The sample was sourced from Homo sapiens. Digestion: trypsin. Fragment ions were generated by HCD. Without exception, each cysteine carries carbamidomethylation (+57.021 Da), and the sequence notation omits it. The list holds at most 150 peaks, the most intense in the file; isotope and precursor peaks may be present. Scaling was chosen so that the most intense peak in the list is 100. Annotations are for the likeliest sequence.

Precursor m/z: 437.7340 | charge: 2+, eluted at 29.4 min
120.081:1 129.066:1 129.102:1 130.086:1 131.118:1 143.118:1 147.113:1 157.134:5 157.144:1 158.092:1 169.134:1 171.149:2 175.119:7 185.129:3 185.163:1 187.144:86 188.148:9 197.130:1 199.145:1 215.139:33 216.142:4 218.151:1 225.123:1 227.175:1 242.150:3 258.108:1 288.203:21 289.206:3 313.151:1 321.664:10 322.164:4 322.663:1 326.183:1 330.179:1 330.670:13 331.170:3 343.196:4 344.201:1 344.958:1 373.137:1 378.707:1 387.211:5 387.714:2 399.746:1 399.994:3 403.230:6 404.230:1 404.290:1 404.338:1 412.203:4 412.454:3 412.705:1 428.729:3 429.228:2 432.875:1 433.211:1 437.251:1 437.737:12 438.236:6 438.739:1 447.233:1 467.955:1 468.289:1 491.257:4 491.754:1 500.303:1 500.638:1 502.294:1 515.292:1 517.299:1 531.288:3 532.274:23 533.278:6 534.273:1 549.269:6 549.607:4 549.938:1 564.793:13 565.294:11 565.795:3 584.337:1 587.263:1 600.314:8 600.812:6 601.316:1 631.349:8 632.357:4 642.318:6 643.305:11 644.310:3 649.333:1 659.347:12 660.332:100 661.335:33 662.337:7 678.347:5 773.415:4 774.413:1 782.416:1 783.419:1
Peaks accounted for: 175.119 y1 +R, 288.203 y2 +L, 403.230 y3 +N[Deamidated], 532.274 y4 +E, 660.332 y5 +Q, 330.670 y5^2+, 773.415 y6 +L, 387.211 y6^2+, 215.139 b2 +TL, 343.196 b3 +Q, 587.263 b5 +EN[Deamidated], 158.092 y1-17, 642.318 y5-18, 643.305 y5-17, 321.664 y5-18^2+, 197.130 b2-18, 187.144 a2, 428.729 precursor-18^2+, 437.737 precursor^2+, 242.150 LQ internal, 258.108 QE internal, 373.137 QEN[Deamidated] internal, 188.148 a2 iso1, 216.142 b2 iso1, 289.206 y2 iso1, 322.164 y5-18^2+ iso1, 322.663 y5-18^2+ iso2, 331.170 y5^2+ iso1, 344.201 b3 iso1, 387.714 y6^2+ iso1, 404.230 y3 iso1, 429.228 precursor-18^2+ iso1, 438.236 precursor^2+ iso1, 438.739 precursor^2+ iso2, 533.278 y4 iso1, 644.310 y5-17 iso1, 661.335 y5 iso1, 662.337 y5 iso2, 774.413 y6 iso1
Leading candidate: TLQEN[Deamidated]LR
Estimated confidence: 98%
Next best: -
Molecular formula: C36H63N11O14; Precursor error: -2.5 ppm; Matched intensity: 75%; Measured neutral mass: 873.453 Da